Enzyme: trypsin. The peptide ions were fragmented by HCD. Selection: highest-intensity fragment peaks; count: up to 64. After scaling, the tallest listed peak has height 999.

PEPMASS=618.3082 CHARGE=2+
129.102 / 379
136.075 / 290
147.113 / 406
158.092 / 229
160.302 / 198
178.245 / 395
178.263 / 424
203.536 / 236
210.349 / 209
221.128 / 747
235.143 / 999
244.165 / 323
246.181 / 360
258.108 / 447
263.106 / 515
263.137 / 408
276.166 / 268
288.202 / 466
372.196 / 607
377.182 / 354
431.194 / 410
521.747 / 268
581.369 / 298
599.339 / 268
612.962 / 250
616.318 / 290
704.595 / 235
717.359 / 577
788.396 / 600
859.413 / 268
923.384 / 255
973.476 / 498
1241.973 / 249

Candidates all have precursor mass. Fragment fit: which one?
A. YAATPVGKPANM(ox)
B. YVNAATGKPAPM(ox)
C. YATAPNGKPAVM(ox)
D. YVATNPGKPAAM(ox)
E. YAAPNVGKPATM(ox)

Option: B; peptide: YVNAATGKPAPM(ox).

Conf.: 99%
Fragment matches:
m/z 263.106: y2
m/z 431.194: y4
m/z 616.318: y6
m/z 717.359: y7
m/z 788.396: y8
m/z 973.476: y10
m/z 263.137: b2
m/z 377.182: b3
m/z 235.143: a2
m/z 136.075: imm Y